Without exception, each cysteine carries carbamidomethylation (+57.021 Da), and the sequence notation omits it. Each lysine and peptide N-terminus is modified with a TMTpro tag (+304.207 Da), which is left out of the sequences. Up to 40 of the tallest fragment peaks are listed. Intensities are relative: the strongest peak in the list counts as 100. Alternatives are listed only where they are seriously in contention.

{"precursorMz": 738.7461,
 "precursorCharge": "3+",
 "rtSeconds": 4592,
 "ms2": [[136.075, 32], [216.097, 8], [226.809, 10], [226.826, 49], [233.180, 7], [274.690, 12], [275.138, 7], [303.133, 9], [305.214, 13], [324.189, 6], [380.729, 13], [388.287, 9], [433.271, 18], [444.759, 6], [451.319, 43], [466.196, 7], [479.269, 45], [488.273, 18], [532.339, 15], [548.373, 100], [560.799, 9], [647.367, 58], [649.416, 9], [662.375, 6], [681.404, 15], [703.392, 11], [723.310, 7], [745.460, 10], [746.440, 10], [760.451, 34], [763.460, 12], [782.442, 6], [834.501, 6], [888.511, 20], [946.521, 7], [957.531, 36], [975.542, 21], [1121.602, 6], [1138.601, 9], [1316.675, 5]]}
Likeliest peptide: QVDLQSYLEANTPK 0.99
Molecular formula: C86[13C]14H162N20[15N]4O31 | Intensity explained: 65% | Backbone bonds with an ion: 12 of 13 | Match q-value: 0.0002 | Observed mass: 2213.216 Da
Assignments: y1 451.319, y2 548.373, y2++ 274.690, y3 649.416, y4 763.460, y5 834.501, b1 433.271, b2 532.339, b3 647.367, b4 760.451, b5 888.511, b6 975.542, b7 1138.601, y4-H2O 745.460, y4-NH3 746.440, y6-NH3 946.521, b6-H2O 957.531, internal QS 216.097, imm. Y 136.075, cleaved tag 305.214

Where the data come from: Proteins were subjected to digestion with trypsin. The measurements were made on Orbitrap Fusion Lumos.